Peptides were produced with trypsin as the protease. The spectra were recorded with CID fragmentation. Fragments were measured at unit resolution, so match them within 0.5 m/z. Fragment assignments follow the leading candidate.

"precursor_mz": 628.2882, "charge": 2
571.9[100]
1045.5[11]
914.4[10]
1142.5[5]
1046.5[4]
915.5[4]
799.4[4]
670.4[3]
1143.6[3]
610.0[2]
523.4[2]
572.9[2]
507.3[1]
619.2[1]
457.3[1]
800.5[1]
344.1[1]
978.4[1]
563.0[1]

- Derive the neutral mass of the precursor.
  Taking the proton mass 1.00728 off the m/z and then multiplying by 2 gives 1254.562 Da.

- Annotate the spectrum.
  507.3 -> y5, 670.4 -> y6, 799.4 -> y7, 914.4 -> y8, 1045.5 -> y9, 523.4 -> y9++, 1142.5 -> y10, 571.9 -> y10++, 457.3 -> b4, 978.4 -> b9, 800.5 -> y7 13C, 915.5 -> y8 13C, 1046.5 -> y9 13C, 1143.6 -> y10 13C

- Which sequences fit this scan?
  1. IPMDEYSAAMK, 0.99

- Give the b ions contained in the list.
  b4 and b9.

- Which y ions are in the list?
  y5, y6, y7, y8, y9 and y10.

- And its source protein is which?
  Xaa-Pro aminopeptidase (SAMN02745229_03737, A0A1M6EIM7, Butyrivibrio fibrisolvens), residues 355 to 365.